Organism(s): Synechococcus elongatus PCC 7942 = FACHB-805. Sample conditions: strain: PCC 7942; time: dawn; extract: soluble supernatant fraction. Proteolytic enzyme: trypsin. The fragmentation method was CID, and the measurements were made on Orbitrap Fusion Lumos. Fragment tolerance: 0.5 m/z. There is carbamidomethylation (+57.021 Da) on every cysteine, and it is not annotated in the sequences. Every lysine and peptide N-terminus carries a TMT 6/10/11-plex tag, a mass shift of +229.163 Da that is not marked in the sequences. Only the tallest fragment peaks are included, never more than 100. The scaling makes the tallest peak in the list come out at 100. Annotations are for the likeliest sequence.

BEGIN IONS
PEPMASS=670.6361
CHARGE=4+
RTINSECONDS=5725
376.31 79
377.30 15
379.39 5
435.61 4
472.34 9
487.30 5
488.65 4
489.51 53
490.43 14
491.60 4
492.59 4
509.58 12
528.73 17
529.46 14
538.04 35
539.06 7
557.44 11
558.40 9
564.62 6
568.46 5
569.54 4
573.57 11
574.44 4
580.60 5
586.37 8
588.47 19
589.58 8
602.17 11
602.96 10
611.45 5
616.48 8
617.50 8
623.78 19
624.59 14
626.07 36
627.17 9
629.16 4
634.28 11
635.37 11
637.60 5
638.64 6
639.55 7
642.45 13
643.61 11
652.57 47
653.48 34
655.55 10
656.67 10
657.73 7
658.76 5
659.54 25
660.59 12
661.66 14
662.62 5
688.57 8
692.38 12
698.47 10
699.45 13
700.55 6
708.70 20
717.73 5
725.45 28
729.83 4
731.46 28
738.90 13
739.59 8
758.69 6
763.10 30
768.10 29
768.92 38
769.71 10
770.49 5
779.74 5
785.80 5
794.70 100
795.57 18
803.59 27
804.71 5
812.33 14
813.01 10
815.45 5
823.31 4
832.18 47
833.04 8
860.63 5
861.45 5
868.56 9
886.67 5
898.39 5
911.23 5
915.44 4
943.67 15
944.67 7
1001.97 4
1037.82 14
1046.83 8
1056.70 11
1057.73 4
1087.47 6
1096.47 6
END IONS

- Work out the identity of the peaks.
  b13-H2O²⁺ at 794.70, y1 at 376.31, y2 at 489.51, b14²⁺ at 832.18, y9²⁺ at 538.04, b12²⁺ at 768.10, b13²⁺ or y14-H2O²⁺ at 803.59, y4 at 659.54, y3 at 588.47, y1 M+1 at 377.30, b7 or y7-NH3 at 943.67, y2 M+1 at 490.43, y13²⁺ at 738.90, y4 M+1 at 660.59, y8²⁺ at 509.58, b8 at 1056.70, y10²⁺ at 573.57, b6-H2O at 868.56, b19²⁺ at 1046.83, y12²⁺ at 688.57, y3 M+1 at 589.58, y5 at 758.69, b6 at 886.67

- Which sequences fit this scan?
  * LLAETEGIFTETAGGTTVAVLK, probability 0.99